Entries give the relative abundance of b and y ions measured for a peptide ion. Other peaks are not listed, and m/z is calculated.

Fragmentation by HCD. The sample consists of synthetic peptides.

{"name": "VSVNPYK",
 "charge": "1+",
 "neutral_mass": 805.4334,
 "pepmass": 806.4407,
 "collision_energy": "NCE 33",
 "mz_values": [147.113, 187.108, 286.176, 310.176, 400.219, 407.229, 497.272, 521.272, 620.340, 660.335, 707.372],
 "intensity_values": [100, 80, 20, 190, 140, 1000, 50, 240, 60, 20, 70],
 "ann": ["y1", "b2", "b3", "y2", "b4", "y3", "b5", "y4", "y5", "b6", "y6"]}

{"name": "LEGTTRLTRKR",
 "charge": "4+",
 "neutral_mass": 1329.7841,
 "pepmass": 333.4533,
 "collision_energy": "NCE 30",
 "mz_values": [175.119, 243.134, 280.685, 303.214, 310.870, 337.227, 344.553, 363.560, 386.222, 406.574, 516.325, 544.836],
 "intensity_values": [160, 20, 20, 40, 20, 60, 20, 780, 30, 1000, 20, 60],
 "ann": ["y1", "b2", "y4++", "y2", "y7+++", "y5++", "y8+++", "y9+++", "b7++", "y10+++", "y8++", "y9++"]}

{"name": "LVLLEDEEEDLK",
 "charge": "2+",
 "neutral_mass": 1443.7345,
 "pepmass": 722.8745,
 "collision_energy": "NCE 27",
 "mz_values": [147.113, 213.160, 260.197, 326.244, 375.224, 439.328, 503.714, 504.266, 560.256, 568.370, 616.798, 633.309, 666.332, 762.352, 877.379, 1006.421, 1119.505, 1185.552, 1232.589, 1331.658],
 "intensity_values": [50, 1000, 90, 560, 50, 70, 20, 60, 50, 30, 230, 60, 20, 80, 300, 720, 550, 20, 700, 30],
 "ann": ["y1", "b2", "y2", "b3", "y3", "b4", "y8++", "y4", "y9++", "b5", "y10++", "y5", "y11++", "y6", "y7", "y8", "y9", "b10", "y10", "y11"]}

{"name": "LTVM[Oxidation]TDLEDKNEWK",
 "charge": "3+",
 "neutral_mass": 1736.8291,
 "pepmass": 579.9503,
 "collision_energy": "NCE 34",
 "mz_values": [147.113, 215.139, 333.192, 410.203, 462.235, 474.725, 531.267, 576.278, 588.780, 639.304, 677.317, 704.373, 712.822, 762.356, 812.880, 819.400, 948.442, 1061.526, 1176.553, 1277.601, 1424.636],
 "intensity_values": [470, 600, 1000, 100, 110, 40, 330, 450, 150, 490, 60, 450, 970, 440, 250, 580, 570, 420, 410, 600, 40],
 "ann": ["y1", "b2", "y2", "y6++", "y3", "y7++", "y8++", "y4", "y9++", "y10++", "b6", "y5", "y11++", "y12++", "y13++", "y6", "y7", "y8", "y9", "y10", "y11"]}

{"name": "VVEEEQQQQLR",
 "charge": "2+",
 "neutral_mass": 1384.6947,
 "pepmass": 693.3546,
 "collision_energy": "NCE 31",
 "mz_values": [175.119, 199.144, 288.203, 328.187, 416.262, 544.320, 586.272, 672.379, 800.437, 929.480, 1058.522, 1187.565],
 "intensity_values": [400, 610, 270, 200, 350, 480, 70, 470, 540, 560, 580, 1000],
 "ann": ["y1", "b2", "y2", "b3", "y3", "y4", "b5", "y5", "y6", "y7", "y8", "y9"]}

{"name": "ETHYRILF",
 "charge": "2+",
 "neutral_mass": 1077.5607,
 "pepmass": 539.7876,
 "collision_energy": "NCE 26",
 "mz_values": [166.086, 231.098, 279.170, 344.164, 356.213, 368.156, 400.706, 424.742, 457.248, 475.266, 548.355, 687.321, 711.419, 800.405, 848.478, 913.489],
 "intensity_values": [130, 40, 110, 20, 20, 130, 160, 1000, 520, 280, 170, 50, 420, 100, 180, 90],
 "ann": ["y1", "b2", "y2", "b5++", "y5++", "b3", "b6++", "y6++", "b7++", "y7++", "y4", "b5", "y5", "b6", "y6", "b7"]}

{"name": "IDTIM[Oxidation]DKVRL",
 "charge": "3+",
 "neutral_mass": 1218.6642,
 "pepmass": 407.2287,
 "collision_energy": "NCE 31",
 "mz_values": [229.118, 288.203, 330.166, 387.271, 389.218, 445.760, 496.284, 515.366, 544.792, 553.797, 630.393, 777.429, 890.513],
 "intensity_values": [207, 362, 69, 207, 241, 396, 569, 224, 328, 1000, 414, 517, 86],
 "ann": ["b2", "y2", "b3", "y3", "y6++", "y7++", "y8++", "y4", "b9++", "y9++", "y5", "y6", "y7"]}

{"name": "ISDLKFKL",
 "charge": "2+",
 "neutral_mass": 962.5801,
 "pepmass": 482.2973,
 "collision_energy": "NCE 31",
 "mz_values": [132.102, 201.123, 260.197, 316.150, 324.726, 382.239, 407.265, 416.750, 425.755, 429.234, 535.360, 648.444, 704.398, 763.471, 832.493, 850.503],
 "intensity_values": [150, 200, 100, 200, 70, 60, 160, 30, 270, 20, 210, 240, 90, 280, 80, 1000],
 "ann": ["y1", "b2", "y2", "b3", "y5++", "y6++", "y3", "b7++", "y7++", "b4", "y4", "y5", "b6", "y6", "b7", "y7"]}